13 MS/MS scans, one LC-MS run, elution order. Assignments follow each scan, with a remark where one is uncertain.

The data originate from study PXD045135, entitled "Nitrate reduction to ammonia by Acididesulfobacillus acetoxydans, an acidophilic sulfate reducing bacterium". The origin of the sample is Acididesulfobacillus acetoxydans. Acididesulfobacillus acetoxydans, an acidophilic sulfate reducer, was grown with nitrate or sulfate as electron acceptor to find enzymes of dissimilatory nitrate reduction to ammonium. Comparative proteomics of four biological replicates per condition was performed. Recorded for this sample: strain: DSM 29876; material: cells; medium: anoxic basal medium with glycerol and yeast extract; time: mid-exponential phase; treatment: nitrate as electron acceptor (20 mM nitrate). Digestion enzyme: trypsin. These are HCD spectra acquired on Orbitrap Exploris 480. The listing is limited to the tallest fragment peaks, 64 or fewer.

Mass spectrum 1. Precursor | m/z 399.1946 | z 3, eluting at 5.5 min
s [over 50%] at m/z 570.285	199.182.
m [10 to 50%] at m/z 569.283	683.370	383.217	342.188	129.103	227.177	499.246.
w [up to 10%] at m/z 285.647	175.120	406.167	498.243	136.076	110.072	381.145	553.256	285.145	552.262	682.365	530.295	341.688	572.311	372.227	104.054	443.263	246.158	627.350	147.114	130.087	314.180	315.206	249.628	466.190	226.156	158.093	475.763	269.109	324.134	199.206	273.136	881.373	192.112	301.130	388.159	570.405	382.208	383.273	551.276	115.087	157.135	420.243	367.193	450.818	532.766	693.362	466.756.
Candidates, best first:
* MHHYPSAGPAK (prob. 0.90)
Precursor error: +1.3 ppm
Explained intensity: 15%
Taxon: Acididesulfobacillus acetoxydans
Neutral mass: 1194.562 Da
Peaks accounted for:
| m/z | ion |
|---|---|
| 129.103 | y1-H2O |
| 406.167 | b3 |
| 136.076 | Imm-Y |
| 110.072 | Imm-H |
| 530.295 | y6 |
| 372.227 | y4 |
| 104.054 | Imm-M |
| 443.263 | y5 |
| 627.350 | y7 |
| 147.114 | y1 |
| 130.087 | y1-NH3 |
| 314.180 | y7++ |
| 315.206 | y3 |
| 269.109 | b2 |
| 881.373 | b8 |
| 388.159 | b3-H2O |
| 532.766 | y10++ |
Likely interfering peptide: LIADHAR [z=2] - y1 175.120, b2 227.177, y2 246.158, y3 383.217, y4 498.243, y5 569.283, y6 682.365

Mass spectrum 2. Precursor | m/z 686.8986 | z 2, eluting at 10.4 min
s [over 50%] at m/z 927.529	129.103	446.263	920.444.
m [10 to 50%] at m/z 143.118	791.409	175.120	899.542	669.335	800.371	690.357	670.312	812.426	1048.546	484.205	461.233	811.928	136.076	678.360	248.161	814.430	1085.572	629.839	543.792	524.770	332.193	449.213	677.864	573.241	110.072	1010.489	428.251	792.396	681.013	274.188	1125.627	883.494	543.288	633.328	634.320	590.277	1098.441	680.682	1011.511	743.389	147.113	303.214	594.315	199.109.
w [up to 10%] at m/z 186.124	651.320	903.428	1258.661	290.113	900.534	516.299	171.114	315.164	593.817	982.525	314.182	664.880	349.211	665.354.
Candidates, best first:
* IIDRNTTIPTTK (prob. 0.99)
Precursor error: +7.6 ppm
Explained intensity: 24%
Taxon: Acididesulfobacillus acetoxydans
Neutral mass: 1371.783 Da
Peaks accounted for:
| m/z | ion |
|---|---|
| 927.529 | b8 |
| 129.103 | y1-H2O |
| 446.263 | y4 |
| 248.161 | y2 |
| 428.251 | y4-H2O |
| 1125.627 | b10 |
| 147.113 | y1 |
| 516.299 | y9++ |
| 349.211 | y3 |

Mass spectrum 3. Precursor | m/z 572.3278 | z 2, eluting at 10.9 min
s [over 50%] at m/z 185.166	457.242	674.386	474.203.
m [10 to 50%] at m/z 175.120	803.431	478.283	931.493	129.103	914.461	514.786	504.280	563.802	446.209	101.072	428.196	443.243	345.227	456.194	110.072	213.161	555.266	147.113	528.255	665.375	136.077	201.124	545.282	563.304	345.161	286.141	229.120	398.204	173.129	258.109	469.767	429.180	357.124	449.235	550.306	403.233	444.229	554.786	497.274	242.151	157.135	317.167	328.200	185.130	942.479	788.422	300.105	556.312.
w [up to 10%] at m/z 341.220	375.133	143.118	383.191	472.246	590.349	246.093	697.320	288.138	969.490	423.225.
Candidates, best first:
* VIQEGITNAAK (prob. 0.99)
Precursor error: +10.1 ppm
Explained intensity: 38%
Taxon: Acididesulfobacillus acetoxydans
Neutral mass: 1142.641 Da
Peaks accounted for:
| m/z | ion |
|---|---|
| 185.166 | a2 |
| 457.242 | y9-H2O++ |
| 674.386 | y7 |
| 803.431 | y8 |
| 931.493 | y9 |
| 129.103 | y1-H2O |
| 914.461 | y9-NH3 |
| 504.280 | y5 |
| 101.072 | Imm-Q |
| 213.161 | b2 |
| 147.113 | y1 |
| 201.124 | y2-NH3 |
| 403.233 | y4 |
| 341.220 | b3 |

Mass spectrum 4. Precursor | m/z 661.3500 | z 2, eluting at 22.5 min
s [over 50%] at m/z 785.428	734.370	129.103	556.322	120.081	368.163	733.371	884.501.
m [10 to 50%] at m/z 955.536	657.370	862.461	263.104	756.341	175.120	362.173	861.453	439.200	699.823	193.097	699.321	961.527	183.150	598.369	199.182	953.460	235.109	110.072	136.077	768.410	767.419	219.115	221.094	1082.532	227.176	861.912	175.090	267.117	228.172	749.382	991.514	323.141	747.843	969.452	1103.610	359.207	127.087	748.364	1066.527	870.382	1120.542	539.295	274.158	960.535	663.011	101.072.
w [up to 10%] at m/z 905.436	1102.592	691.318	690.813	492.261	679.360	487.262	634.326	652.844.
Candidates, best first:
* DFVVKPFQADR (prob. 0.99)
Precursor error: +2.1 ppm
Explained intensity: 21%
Taxon: Acididesulfobacillus acetoxydans
Neutral mass: 1320.685 Da
Peaks accounted for:
| m/z | ion |
|---|---|
| 120.081 | Imm-F |
| 733.371 | y6 |
| 263.104 | b2 |
| 175.120 | y1 |
| 362.173 | b3 |
| 861.453 | y7 |
| 961.527 | b8 |
| 235.109 | a2 |
| 960.535 | y8 |
| 101.072 | Imm-Q |
| 652.844 | parent-NH3++ |

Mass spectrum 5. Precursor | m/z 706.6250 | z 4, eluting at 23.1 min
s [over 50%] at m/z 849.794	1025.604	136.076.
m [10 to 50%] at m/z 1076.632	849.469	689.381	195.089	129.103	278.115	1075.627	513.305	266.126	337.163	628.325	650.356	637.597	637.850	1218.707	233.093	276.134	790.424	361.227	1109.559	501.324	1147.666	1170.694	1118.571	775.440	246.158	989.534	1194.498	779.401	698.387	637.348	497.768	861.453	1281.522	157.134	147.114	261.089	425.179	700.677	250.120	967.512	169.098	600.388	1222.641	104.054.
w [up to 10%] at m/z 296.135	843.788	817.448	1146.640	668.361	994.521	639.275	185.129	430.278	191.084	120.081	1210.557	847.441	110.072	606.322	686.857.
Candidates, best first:
* YNPALKEEGKNPFILDSKEPTASFK (prob. 0.90)
Precursor error: +7.7 ppm
Explained intensity: 32%
Taxon: Acididesulfobacillus acetoxydans
Neutral mass: 2822.471 Da
Peaks accounted for:
| m/z | ion |
|---|---|
| 136.076 | Imm-Y |
| 849.469 | y23+++ |
| 129.103 | y1-H2O |
| 278.115 | b2 |
| 650.356 | y6 |
| 637.597 | y23++++ isotope |
| 637.850 | y23++++ 2nd isotope |
| 790.424 | y14++ |
| 1109.559 | y10 |
| 779.401 | y7 |
| 637.348 | y23++++ |
| 497.768 | y9++ |
| 147.114 | y1 |
| 261.089 | b2-NH3 |
| 250.120 | a2 |
| 1222.641 | y11 |
| 668.361 | y12++ |
| 994.521 | y9 |
| 120.081 | Imm-F |
| 847.441 | y15++ |
Likely interfering peptide: TGHEVDPAEIFAK [z=2] - b3 296.135, b4 425.179, b6 639.275, y7 775.440, y9 989.534

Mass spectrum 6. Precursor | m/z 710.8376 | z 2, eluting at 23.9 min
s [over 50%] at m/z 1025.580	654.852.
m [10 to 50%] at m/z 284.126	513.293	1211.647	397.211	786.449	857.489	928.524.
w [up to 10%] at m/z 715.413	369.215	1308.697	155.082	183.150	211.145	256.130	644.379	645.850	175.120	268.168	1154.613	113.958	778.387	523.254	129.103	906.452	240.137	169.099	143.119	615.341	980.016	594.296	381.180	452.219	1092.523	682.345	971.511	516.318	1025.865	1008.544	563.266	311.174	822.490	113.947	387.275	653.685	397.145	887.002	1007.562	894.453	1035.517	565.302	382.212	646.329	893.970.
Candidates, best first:
* AGEAWQQEFQAR (prob. 0.90)
Precursor error: +5.3 ppm
Explained intensity: 3%
Taxon: Acididesulfobacillus acetoxydans
Neutral mass: 1419.661 Da
Peaks accounted for:
| m/z | ion |
|---|---|
| 175.120 | y1 |
| 778.387 | y6 |
| 906.452 | y7 |
| 381.180 | y6-NH3++ |
| 1092.523 | y8 |
Likely interfering peptide: IPGEPAAAAQELVR [z=2] - b2 211.145, b3 268.168, b4 397.211, y4 516.318, b6 565.302, y6 715.413, y7 786.449, y8 857.489, y9 928.524, y10 1025.580, b11 1035.517, y11 1154.613, y13 1308.697

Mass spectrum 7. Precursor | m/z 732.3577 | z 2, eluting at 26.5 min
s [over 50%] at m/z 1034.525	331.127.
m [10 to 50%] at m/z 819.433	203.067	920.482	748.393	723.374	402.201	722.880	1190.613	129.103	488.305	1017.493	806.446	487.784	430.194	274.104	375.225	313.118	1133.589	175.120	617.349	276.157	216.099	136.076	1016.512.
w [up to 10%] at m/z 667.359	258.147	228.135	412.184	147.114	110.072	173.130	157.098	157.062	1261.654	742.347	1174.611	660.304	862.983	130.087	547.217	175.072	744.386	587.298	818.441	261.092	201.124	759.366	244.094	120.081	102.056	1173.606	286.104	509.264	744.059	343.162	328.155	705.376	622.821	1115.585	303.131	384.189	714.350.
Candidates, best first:
* SDAGVNTAMELVEK (prob. 0.99)
Precursor error: +2.4 ppm
Explained intensity: 71%
Taxon: Acididesulfobacillus acetoxydans
Neutral mass: 1462.701 Da
Peaks accounted for:
| m/z | ion |
|---|---|
| 1034.525 | y9 |
| 331.127 | b4 |
| 819.433 | y7 |
| 203.067 | b2 |
| 920.482 | y8 |
| 748.393 | y6 |
| 402.201 | a5 |
| 1190.613 | y11 |
| 129.103 | y1-H2O |
| 488.305 | y4 |
| 1017.493 | y9-NH3 |
| 430.194 | b5 |
| 274.104 | b3 |
| 375.225 | y3 |
| 313.118 | b4-H2O |
| 1133.589 | y10 |
| 617.349 | y5 |
| 276.157 | y2 |
| 216.099 | int(NT) |
| 1016.512 | y9-H2O |
| 258.147 | y2-H2O |
| 228.135 | int(AGV) |
| 412.184 | b5-H2O |
| 147.114 | y1 |
| 157.098 | int(GV) |
| 1261.654 | y12 |
| 130.087 | y1-NH3 |
| 175.072 | a2 |
| 587.298 | y11-NH3++ |
| 261.092 | int(ME) |
| 244.094 | int(DAG) |
| 102.056 | Imm-E |
| 343.162 | int(DAGV) |
| 622.821 | y12-NH3++ |
| 1115.585 | y10-H2O |
| 303.131 | a4 |

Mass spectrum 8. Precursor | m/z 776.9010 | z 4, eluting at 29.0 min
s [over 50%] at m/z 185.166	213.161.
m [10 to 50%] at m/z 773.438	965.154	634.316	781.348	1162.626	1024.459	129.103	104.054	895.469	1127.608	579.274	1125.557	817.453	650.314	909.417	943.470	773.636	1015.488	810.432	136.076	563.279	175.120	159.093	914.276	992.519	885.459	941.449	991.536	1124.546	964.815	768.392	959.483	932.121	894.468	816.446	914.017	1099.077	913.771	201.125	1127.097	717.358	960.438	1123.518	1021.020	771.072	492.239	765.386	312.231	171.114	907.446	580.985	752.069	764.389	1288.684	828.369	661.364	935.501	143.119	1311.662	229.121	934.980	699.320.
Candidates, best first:
* IVVAYDKTGKPITTHDLEVDGAM[Oxidation]AAWMR (prob. 0.65)
* IVVAYDKTGKPITTHDLEVDGAMAAWM[Oxidation]R (prob. 0.20)
Same sequence; the site is what is uncertain.
Taxon: Acididesulfobacillus acetoxydans
Neutral mass: 3103.575 Da
Peaks accounted for (best match):
| m/z | ion |
|---|---|
| 185.166 | a2 |
| 213.161 | b2 |
| 965.154 | y26+++ isotope |
| 634.316 | y5 |
| 781.348 | y6 |
| 1162.626 | b22++ |
| 1024.459 | y9 |
| 104.054 | Imm-M |
| 1127.608 | b21++ isotope |
| 909.417 | y8 |
| 1015.488 | y18++ |
| 136.076 | Imm-Y |
| 563.279 | y4 |
| 175.120 | y1 |
| 159.093 | Imm-W |
| 991.536 | b18++ |
| 964.815 | y26+++ |
| 1127.097 | b21++ |
| 717.358 | y6-CH4SO |
| 960.438 | y9-CH4SO |
| 1123.518 | y10 |
| 492.239 | y3 |
| 312.231 | b3 |
| 661.364 | b6 |

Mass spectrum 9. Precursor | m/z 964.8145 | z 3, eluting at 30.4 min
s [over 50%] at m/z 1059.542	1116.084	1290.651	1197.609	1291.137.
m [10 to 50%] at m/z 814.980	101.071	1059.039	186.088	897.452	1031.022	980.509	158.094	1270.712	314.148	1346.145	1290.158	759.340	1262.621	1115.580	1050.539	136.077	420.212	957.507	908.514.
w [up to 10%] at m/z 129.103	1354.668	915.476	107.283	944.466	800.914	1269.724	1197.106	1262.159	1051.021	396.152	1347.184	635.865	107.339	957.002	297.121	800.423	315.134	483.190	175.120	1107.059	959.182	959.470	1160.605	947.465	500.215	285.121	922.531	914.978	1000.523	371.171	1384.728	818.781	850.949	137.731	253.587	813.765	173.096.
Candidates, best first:
* NAQGEYLGTMEVSQDIRPIQEISGEK (prob. 0.90)
Precursor error: +8.5 ppm
Explained intensity: 26%
Taxon: Acididesulfobacillus acetoxydans
Neutral mass: 2891.422 Da
Peaks accounted for:
| m/z | ion |
|---|---|
| 101.071 | Imm-Q |
| 1059.039 | y19++ |
| 186.088 | b2 |
| 158.094 | a2 |
| 314.148 | b3 |
| 1290.158 | y23++ |
| 759.340 | b7-NH3 |
| 1115.580 | y20++ |
| 1050.539 | y19-NH3++ |
| 136.077 | Imm-Y |
| 420.212 | y4 |
| 129.103 | y1-H2O |
| 1269.724 | y11 |
| 1197.106 | y21++ |
| 297.121 | b3-NH3 |
| 800.423 | y14++ |
| 315.134 | int(QGE) |
| 483.190 | b5-NH3 |
| 1107.059 | y20-NH3++ |
| 500.215 | b5 |
| 1000.523 | y9 |
| 371.171 | b4 |

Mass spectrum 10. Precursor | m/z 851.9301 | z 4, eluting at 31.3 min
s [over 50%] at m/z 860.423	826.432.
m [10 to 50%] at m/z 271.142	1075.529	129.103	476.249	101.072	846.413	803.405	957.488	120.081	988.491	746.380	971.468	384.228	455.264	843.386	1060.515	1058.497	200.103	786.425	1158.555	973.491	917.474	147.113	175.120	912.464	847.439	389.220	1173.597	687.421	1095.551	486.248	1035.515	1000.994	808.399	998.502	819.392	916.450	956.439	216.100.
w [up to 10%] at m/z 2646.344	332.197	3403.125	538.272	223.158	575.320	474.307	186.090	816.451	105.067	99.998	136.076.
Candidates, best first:
* AAQIAQAEEFIAQKPEGFASEISQGGGNVSGGQK (prob. 0.90)
Precursor error: +7.9 ppm
Explained intensity: 59%
Taxon: Acididesulfobacillus acetoxydans
Neutral mass: 3403.691 Da
Peaks accounted for:
| m/z | ion |
|---|---|
| 860.423 | y10 |
| 271.142 | b3 |
| 1075.529 | y12 |
| 129.103 | y1-H2O |
| 476.249 | y5 |
| 101.072 | Imm-Q |
| 803.405 | y9 |
| 120.081 | Imm-F |
| 988.491 | y11 |
| 746.380 | y8 |
| 971.468 | y11-NH3 |
| 384.228 | b4 |
| 455.264 | b5 |
| 1058.497 | y12-NH3 |
| 200.103 | int(AQ) |
| 147.113 | y1 |
| 912.464 | b9 |
| 847.439 | parent-H2O++++ |
| 389.220 | y4 |
| 1173.597 | y24++ |
| 1035.515 | b20-H2O++ |
| 216.100 | int(SQ) |
| 332.197 | y3 |
| 538.272 | y12++ |
| 575.320 | y6 |
| 186.090 | int(QG) |

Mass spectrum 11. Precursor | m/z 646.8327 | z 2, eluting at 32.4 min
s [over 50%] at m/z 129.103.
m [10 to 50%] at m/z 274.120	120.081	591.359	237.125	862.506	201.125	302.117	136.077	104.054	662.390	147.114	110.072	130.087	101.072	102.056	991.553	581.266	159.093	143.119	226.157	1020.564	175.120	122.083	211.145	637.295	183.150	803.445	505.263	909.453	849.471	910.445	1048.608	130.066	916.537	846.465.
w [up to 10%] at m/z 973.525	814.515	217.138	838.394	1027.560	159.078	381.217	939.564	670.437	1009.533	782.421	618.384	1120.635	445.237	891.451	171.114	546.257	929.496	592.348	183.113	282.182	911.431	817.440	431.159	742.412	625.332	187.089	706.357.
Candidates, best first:
* DWESIAPLYAK (prob. 0.99)
Precursor error: +4.6 ppm
Explained intensity: 41%
Taxon: Acididesulfobacillus acetoxydans
Neutral mass: 1291.651 Da
Peaks accounted for:
| m/z | ion |
|---|---|
| 129.103 | y1-H2O |
| 274.120 | a2 |
| 591.359 | y5 |
| 862.506 | y8 |
| 201.125 | y2-NH3 |
| 302.117 | b2 |
| 136.077 | Imm-Y |
| 662.390 | y6 |
| 147.114 | y1 |
| 130.087 | y1-NH3 |
| 102.056 | Imm-E |
| 991.553 | y9 |
| 159.093 | Imm-W |
| 381.217 | y3 |
| 282.182 | int(IAP) |
| 431.159 | b3 |

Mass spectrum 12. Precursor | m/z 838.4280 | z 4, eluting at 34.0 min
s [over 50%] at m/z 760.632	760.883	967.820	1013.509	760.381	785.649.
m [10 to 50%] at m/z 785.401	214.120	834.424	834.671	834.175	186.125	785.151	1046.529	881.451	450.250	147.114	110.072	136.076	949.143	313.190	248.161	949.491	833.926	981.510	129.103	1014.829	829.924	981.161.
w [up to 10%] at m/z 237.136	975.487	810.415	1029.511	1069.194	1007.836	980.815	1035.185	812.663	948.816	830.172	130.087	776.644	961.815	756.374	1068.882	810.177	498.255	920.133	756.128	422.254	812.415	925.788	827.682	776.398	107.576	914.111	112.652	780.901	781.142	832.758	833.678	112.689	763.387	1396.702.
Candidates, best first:
* NVVHGSDSPASAEREIGLYFRPEEVLSYTK (prob. 0.90)
Precursor error: +7.5 ppm
Explained intensity: 81%
Taxon: Acididesulfobacillus acetoxydans
Neutral mass: 3349.683 Da
Peaks accounted for:
| m/z | ion |
|---|---|
| 760.632 | y27++++ isotope |
| 760.883 | y27++++ 2nd isotope |
| 967.820 | y26+++ |
| 1013.509 | y27+++ |
| 760.381 | y27++++ |
| 785.649 | y28++++ 2nd isotope |
| 785.401 | y28++++ isotope |
| 214.120 | b2 |
| 834.424 | parent-NH3++++ isotope |
| 834.671 | parent-NH3++++ 2nd isotope |
| 834.175 | parent-NH3++++ |
| 186.125 | a2 |
| 785.151 | y28++++ |
| 1046.529 | y28+++ |
| 881.451 | y23+++ |
| 450.250 | b4 |
| 147.114 | y1 |
| 110.072 | Imm-H |
| 136.076 | Imm-Y |
| 949.143 | y25+++ isotope |
| 313.190 | b3 |
| 248.161 | y2 |
| 833.926 | parent-H2O++++ |
| 129.103 | y1-H2O |
| 980.815 | b27+++ |
| 1035.185 | b28+++ |
| 948.816 | y25+++ |
| 130.087 | y1-NH3 |
| 1068.882 | b29+++ |
| 498.255 | y4 |
| 422.254 | a4 |
| 914.111 | b25+++ |

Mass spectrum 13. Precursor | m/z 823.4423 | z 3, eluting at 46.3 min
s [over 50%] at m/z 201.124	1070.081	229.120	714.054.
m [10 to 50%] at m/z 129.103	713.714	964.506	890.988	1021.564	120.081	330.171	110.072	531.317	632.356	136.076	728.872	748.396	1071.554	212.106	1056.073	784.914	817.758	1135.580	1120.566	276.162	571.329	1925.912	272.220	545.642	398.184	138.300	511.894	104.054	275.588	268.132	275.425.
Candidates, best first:
* DITPNFLVIHAQDQLMTALAEK (prob. 0.90)
Precursor error: +10.9 ppm
Explained intensity: 72%
Taxon: Acididesulfobacillus acetoxydans
Neutral mass: 2467.305 Da
Peaks accounted for:
| m/z | ion |
|---|---|
| 201.124 | a2 |
| 1070.081 | y19++ |
| 229.120 | b2 |
| 714.054 | y19+++ isotope |
| 129.103 | y1-H2O |
| 713.714 | y19+++ |
| 964.506 | y17++ |
| 890.988 | y16++ |
| 1021.564 | y18++ |
| 120.081 | Imm-F |
| 330.171 | b3 |
| 110.072 | Imm-H |
| 531.317 | y5 |
| 632.356 | y6 |
| 212.106 | int(PN) |
| 784.914 | y14++ |
| 817.758 | parent-NH3+++ |
| 276.162 | y2 |
| 571.329 | int(PNFLV) |
| 104.054 | Imm-M |